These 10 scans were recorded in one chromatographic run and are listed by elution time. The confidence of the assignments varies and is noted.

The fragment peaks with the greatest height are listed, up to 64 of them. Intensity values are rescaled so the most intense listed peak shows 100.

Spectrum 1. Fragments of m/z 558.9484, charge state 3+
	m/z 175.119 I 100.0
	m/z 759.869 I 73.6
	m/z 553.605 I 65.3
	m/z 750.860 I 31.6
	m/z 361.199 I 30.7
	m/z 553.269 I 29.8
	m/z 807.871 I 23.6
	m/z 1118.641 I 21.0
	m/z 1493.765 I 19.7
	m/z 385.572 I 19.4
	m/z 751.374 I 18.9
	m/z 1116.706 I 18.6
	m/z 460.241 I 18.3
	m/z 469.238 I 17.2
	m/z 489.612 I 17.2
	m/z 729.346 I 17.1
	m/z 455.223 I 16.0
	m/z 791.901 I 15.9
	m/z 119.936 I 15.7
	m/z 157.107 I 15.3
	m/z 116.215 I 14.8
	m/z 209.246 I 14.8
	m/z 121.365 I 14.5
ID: no confident match
Observed mass: 1673.823 Da

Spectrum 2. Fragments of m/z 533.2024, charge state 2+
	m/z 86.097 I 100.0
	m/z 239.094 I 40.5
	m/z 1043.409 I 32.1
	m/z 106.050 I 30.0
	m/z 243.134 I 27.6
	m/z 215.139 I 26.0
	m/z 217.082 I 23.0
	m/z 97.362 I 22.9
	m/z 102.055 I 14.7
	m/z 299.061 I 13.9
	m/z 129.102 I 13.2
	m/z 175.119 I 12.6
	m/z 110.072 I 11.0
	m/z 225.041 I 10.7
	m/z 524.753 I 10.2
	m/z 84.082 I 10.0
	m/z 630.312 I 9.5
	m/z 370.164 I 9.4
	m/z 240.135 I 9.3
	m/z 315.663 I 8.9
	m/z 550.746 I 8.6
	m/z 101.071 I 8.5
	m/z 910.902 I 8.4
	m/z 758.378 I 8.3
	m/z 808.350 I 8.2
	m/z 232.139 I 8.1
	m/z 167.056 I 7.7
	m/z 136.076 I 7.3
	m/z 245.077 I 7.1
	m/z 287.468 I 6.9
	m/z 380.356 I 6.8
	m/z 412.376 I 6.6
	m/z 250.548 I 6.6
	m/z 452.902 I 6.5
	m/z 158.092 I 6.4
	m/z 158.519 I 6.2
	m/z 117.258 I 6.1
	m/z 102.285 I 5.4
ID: none found
Observed mass: 1064.390 Da

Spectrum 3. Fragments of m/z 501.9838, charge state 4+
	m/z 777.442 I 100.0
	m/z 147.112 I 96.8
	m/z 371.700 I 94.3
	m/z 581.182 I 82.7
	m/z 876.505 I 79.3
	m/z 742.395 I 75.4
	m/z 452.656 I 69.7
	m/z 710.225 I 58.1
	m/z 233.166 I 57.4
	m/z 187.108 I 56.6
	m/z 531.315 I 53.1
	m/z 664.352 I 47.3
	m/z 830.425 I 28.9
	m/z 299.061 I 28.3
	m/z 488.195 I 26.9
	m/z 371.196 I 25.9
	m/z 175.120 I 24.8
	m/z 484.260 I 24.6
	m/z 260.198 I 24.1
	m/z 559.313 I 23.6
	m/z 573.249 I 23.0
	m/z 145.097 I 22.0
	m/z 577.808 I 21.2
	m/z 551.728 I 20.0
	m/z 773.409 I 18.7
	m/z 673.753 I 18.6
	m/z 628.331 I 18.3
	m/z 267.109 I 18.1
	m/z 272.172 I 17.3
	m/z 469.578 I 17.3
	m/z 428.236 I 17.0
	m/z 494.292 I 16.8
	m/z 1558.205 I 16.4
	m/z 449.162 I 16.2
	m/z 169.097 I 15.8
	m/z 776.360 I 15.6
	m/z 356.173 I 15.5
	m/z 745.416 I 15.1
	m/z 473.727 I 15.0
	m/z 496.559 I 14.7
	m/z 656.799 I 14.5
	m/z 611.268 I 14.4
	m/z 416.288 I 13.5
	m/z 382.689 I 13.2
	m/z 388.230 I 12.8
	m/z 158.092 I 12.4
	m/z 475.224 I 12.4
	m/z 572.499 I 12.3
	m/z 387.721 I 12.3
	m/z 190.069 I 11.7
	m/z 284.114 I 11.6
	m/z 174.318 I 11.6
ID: unassigned
Observed mass: 2003.906 Da

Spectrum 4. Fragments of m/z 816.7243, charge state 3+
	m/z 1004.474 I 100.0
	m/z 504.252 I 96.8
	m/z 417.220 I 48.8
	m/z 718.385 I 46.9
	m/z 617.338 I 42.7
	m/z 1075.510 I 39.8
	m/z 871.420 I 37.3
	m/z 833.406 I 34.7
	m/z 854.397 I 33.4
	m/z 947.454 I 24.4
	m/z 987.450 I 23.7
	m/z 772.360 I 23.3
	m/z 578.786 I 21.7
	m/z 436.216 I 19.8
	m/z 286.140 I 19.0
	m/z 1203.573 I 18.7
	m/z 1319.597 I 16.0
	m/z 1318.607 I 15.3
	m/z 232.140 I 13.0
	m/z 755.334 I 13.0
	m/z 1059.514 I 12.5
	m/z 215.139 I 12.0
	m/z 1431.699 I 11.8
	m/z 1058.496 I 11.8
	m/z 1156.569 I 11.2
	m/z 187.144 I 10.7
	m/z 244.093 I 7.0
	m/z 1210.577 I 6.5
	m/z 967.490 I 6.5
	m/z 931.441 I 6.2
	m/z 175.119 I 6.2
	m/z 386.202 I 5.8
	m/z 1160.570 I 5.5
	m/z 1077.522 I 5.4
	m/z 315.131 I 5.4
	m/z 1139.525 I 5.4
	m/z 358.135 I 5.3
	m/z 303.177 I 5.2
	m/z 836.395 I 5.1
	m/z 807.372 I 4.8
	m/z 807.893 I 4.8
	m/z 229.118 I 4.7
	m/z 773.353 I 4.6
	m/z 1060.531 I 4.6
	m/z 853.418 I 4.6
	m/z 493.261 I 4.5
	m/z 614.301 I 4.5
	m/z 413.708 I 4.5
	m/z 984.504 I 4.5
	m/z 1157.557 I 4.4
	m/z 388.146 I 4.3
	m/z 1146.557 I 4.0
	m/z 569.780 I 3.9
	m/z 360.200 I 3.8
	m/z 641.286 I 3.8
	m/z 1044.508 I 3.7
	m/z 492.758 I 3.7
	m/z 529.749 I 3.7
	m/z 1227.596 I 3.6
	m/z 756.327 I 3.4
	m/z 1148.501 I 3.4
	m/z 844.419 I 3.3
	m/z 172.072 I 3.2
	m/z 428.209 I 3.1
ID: no reliable match
Observed mass: 2447.151 Da

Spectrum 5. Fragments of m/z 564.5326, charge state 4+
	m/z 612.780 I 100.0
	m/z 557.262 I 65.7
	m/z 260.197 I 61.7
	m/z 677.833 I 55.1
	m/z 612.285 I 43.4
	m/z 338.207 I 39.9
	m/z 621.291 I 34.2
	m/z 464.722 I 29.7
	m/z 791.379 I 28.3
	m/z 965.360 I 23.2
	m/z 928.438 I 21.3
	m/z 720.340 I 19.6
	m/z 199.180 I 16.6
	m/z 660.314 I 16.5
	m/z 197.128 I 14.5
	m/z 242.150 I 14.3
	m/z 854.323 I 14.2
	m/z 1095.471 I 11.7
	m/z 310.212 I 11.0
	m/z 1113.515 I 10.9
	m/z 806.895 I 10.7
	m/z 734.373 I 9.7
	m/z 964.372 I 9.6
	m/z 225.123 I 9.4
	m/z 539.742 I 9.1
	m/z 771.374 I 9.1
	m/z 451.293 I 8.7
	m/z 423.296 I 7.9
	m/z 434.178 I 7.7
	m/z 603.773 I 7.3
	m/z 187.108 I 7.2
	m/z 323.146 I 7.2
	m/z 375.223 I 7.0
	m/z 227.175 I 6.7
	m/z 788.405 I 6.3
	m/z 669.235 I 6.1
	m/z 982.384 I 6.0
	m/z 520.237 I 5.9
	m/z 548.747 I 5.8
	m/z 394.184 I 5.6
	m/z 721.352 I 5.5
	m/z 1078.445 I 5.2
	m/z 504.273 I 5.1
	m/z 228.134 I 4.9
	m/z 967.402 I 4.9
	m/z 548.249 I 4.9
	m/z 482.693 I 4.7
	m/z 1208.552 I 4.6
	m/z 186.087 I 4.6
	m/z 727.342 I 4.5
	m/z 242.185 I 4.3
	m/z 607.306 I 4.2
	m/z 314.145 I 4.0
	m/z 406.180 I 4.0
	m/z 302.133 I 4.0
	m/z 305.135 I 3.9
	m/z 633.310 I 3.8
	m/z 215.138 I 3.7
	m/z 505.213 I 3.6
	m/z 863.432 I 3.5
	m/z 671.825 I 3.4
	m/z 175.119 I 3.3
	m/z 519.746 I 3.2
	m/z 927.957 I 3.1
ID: VSDVELAAQEGYHSVEHTKR
Certainty: 90%
Modified residues: none; Intensity explained: 6%; Observed mass: 2254.101 Da
Explained peaks: y1+ = 175.12; b2+ = 187.11; b3+ = 302.13; y10++ = 607.31; y11++ = 671.83; y12-NH3++ = 727.34; y13++ = 771.37; y14++ = 806.90; y15++ = 863.43; y16++ = 927.96

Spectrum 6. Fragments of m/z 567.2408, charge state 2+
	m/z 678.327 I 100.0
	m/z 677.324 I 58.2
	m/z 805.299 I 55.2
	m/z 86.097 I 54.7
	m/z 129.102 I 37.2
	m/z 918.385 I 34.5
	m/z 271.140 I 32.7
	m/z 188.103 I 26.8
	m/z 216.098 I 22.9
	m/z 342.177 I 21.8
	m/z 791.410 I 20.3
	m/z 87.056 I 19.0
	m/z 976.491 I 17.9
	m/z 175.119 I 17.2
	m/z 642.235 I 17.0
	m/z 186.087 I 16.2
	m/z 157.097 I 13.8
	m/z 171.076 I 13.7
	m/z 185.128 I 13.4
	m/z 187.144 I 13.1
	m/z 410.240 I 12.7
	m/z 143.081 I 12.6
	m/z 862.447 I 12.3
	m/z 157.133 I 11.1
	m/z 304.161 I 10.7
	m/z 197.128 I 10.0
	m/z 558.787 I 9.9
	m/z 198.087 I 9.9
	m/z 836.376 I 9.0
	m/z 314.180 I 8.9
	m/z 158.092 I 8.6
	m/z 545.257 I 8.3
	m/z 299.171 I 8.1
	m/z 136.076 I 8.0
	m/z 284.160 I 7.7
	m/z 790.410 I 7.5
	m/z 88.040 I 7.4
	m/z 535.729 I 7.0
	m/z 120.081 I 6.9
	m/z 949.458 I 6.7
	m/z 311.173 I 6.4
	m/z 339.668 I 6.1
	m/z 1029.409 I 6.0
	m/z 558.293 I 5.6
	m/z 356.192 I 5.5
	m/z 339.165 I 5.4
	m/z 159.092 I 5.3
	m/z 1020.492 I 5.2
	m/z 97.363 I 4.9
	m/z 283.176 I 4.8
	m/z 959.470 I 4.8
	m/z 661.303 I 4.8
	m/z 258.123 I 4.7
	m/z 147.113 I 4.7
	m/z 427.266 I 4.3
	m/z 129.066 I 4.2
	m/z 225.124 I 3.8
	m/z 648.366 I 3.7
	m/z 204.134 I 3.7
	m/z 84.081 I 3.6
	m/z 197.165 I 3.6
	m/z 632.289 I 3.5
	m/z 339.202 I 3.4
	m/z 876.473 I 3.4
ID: unidentified
Observed mass: 1132.467 Da

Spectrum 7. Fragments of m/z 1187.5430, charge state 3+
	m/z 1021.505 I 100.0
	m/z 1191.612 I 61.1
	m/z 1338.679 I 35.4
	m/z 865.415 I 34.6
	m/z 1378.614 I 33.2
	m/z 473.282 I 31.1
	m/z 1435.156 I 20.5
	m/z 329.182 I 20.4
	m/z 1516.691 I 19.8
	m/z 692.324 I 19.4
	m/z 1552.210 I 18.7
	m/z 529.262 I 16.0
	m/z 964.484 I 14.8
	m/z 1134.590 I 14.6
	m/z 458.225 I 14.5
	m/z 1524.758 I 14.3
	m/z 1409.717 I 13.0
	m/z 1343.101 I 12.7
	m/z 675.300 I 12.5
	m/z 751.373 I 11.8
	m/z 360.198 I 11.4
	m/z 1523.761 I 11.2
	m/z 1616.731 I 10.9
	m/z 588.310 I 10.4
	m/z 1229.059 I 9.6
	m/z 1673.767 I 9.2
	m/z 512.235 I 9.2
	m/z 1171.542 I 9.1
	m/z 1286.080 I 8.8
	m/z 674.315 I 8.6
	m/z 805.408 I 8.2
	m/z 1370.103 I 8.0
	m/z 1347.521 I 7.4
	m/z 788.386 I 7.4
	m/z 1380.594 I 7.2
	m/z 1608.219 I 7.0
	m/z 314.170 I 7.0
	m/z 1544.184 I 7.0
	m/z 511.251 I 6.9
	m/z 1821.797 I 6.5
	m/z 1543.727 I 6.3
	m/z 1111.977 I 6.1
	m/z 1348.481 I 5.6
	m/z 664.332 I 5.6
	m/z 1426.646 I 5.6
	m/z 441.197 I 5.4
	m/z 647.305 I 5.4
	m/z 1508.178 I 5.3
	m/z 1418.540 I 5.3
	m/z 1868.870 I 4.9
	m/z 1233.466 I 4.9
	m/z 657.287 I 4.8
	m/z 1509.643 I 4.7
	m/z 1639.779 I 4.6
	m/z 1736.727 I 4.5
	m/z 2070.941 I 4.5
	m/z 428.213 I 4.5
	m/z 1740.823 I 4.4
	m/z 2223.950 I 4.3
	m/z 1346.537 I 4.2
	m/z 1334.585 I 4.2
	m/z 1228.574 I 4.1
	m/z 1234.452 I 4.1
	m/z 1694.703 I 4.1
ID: no confident match
Observed mass: 3559.607 Da

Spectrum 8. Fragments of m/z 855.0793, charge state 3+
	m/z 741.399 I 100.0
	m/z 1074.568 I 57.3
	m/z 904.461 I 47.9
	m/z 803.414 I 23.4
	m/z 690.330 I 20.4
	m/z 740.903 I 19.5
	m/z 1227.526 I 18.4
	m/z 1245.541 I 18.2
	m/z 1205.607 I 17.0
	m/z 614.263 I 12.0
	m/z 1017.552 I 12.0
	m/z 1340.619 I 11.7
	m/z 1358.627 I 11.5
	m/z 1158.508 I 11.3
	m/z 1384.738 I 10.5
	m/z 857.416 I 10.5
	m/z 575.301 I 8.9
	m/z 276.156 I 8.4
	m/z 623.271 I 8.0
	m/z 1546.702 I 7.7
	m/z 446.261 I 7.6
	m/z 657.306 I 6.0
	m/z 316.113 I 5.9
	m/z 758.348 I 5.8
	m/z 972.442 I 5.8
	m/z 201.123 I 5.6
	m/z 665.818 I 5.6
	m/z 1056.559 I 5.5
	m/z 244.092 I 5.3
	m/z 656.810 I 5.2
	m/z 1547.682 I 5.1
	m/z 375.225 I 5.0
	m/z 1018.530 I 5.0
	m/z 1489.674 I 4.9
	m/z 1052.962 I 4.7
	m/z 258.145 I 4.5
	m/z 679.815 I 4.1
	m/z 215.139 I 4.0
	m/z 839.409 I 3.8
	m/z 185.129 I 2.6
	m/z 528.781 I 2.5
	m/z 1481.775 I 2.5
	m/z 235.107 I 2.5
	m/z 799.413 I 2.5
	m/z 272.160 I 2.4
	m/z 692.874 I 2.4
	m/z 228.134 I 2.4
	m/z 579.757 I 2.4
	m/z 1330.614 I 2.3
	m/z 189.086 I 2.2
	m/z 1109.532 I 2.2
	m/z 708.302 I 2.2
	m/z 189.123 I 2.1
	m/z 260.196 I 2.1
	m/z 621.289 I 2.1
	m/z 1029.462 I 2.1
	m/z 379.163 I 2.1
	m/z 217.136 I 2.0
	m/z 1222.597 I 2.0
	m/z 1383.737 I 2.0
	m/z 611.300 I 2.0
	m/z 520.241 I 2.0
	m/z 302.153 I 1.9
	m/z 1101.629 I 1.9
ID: unknown
Observed mass: 2562.216 Da

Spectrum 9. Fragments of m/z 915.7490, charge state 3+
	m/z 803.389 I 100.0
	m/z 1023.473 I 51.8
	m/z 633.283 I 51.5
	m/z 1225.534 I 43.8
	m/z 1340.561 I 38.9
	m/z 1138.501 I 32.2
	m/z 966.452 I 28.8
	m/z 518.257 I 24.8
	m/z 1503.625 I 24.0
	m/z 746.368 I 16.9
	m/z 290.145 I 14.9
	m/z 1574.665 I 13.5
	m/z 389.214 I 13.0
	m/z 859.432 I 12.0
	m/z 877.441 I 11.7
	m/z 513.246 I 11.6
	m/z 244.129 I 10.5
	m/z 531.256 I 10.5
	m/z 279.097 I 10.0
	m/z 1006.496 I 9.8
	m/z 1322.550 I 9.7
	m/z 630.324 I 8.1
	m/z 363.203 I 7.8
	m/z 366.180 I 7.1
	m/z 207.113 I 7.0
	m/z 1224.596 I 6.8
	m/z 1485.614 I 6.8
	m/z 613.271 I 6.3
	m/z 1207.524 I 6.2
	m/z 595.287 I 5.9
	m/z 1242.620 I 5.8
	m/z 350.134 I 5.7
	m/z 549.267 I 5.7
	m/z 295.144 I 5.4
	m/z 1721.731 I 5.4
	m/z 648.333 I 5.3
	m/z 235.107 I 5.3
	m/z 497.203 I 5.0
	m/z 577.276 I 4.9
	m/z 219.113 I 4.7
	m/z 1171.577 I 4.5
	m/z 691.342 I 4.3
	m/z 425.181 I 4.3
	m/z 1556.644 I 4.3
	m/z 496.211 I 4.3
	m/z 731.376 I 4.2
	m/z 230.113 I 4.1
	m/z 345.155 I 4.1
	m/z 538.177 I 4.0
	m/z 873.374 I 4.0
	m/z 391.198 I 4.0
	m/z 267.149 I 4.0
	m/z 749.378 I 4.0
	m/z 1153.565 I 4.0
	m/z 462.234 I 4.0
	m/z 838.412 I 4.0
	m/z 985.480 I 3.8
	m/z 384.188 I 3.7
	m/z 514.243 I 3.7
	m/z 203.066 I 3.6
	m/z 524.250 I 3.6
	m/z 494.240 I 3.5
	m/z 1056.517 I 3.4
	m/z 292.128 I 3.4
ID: unknown
Observed mass: 2744.225 Da

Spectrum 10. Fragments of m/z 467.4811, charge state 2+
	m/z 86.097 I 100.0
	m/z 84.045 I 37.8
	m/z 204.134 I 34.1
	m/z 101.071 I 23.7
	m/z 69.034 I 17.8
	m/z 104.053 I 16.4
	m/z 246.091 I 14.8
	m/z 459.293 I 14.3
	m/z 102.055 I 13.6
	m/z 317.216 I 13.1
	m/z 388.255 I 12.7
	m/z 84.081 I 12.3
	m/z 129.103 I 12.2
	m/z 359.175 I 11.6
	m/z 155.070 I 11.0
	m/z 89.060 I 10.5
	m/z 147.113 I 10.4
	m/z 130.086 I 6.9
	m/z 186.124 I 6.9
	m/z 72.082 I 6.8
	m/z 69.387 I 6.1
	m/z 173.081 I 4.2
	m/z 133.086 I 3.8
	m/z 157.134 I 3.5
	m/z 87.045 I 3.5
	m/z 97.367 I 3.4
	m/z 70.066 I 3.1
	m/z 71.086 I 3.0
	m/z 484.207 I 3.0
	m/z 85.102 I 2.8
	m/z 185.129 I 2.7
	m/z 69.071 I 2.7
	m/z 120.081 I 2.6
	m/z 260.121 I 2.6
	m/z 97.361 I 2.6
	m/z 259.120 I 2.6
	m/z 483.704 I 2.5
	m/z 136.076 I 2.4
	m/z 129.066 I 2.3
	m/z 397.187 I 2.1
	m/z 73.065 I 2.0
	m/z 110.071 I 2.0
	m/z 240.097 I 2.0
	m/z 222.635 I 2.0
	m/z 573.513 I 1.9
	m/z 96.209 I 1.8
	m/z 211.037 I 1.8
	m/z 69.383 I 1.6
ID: unknown
Observed mass: 932.948 Da

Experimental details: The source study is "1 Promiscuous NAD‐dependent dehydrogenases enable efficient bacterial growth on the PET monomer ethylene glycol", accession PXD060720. The origin of the sample is Paracoccus denitrificans SD1. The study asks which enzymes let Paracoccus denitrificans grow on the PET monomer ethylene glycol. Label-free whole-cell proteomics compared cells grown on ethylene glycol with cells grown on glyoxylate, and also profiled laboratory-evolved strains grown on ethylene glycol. The protein sample was treated with trypsin for digestion. The mass spectrometer used was Orbitrap Exploris 480, with HCD as the fragmentation method.